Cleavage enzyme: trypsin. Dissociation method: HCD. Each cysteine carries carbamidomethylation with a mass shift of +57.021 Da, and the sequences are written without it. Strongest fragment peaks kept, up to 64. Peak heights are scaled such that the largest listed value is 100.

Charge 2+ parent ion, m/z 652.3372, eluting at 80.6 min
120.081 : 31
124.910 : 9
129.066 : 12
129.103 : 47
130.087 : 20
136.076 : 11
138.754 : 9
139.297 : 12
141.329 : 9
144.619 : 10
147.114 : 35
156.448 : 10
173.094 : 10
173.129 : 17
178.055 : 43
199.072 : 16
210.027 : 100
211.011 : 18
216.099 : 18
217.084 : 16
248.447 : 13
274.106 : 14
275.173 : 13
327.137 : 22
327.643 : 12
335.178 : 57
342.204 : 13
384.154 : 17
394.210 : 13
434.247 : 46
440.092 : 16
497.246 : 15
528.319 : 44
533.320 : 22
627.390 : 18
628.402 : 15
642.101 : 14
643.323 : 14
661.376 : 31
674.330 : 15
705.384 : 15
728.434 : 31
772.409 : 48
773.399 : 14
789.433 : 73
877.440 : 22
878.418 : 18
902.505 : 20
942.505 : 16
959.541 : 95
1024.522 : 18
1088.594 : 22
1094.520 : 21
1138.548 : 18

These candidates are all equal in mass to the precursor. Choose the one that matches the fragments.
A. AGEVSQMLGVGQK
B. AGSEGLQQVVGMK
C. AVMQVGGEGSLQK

Best fit: B
The b and y ion matches total 3 for A, 10 for B and 3 for C.

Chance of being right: 99%
Assignments:
129.066  b(2)
129.103  y(1)-H2O
130.087  y(1)-NH3
147.114  y(1)
199.072  int(SE-H2O)
216.099  b(3)
217.084  int(SE)
274.106  int(GSE)
335.178  y(3)
384.154  b(5)-H2O
434.247  y(4)
533.320  y(5)
661.376  y(6)
772.409  y(7)-NH3
789.433  y(7)
942.505  y(9)-NH3
959.541  y(9)
1088.594  y(10)